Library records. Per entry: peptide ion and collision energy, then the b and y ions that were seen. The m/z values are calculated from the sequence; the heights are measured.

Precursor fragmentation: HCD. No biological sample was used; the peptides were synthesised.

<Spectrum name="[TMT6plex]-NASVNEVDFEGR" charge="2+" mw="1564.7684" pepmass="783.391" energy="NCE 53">
<Mz>175.119 232.140 344.213 361.183 415.250 502.282 508.251 601.351 623.278 715.394 722.347 844.436</Mz>
<height>57 91 100 7 66 80 33 18 2 23 2 5</height>
<assignment>"y1" "y2" "b1" "y3" "b2" "b3" "y4" "b4" "y5" "b5" "y6" "b6"</assignment>
</Spectrum>

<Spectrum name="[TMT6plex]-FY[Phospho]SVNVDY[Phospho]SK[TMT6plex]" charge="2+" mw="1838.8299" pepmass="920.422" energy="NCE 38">
<Mz>376.276 377.239 463.308 620.268 706.337 806.369 821.364 920.433 1019.480 1034.476 1133.544 1134.507 1220.576</Mz>
<height>94 76 51 40 68 35 40 100 21 22 7 38 11</height>
<assignment>"y1" "b1" "y2" "b2" "y3" "b4" "y4" "y5" "b6" "y6" "y7" "b7" "y8"</assignment>
</Spectrum>

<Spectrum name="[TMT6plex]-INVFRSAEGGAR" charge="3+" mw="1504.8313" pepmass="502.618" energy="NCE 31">
<Mz>175.119 303.178 343.254 360.199 402.210 430.271 457.297 473.787 475.744 489.242 509.306 525.278 556.366 560.279 573.827 582.299 602.338 630.849 647.311 666.367 703.434</Mz>
<height>53 2 9 40 4 31 19 6 3 22 5 4 45 15 39 100 11 42 41 56 9</height>
<assignment>"y1" "y3" "b1" "y4" "y8^2" "b5^2" "b2" "b6^2" "y9^2" "y5" "b7^2" "y10^2" "b3" "y6" "b8^2" "y11^2" "b9^2" "b10^2" "y7" "b11^2" "b4"</assignment>
</Spectrum>

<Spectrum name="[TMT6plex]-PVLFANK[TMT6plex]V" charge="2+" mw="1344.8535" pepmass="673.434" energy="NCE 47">
<Mz>327.223 426.291 475.344 539.375 589.387 660.424 686.444 757.481 807.493 871.524 920.577</Mz>
<height>13 100 24 65 19 24 31 13 17 8 9</height>
<assignment>"b1" "b2" "y2" "b3" "y3" "y4" "b4" "b5" "y5" "b6" "y6"</assignment>
</Spectrum>

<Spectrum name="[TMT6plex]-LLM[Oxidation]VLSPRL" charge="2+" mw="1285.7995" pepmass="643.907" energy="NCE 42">
<Mz>132.102 288.203 343.254 385.256 456.338 472.288 578.360 585.372 603.374 684.440 702.442 815.526 831.476 902.558 944.560 999.611</Mz>
<height>2 2 100 26 55 15 1 9 17 12 9 4 2 2 1 1</height>
<assignment>"y1" "y2" "b1" "y3" "b2" "y4" "b8^2" "y5" "b3" "y6" "b4" "b5" "y7" "b6" "y8" "b7"</assignment>
</Spectrum>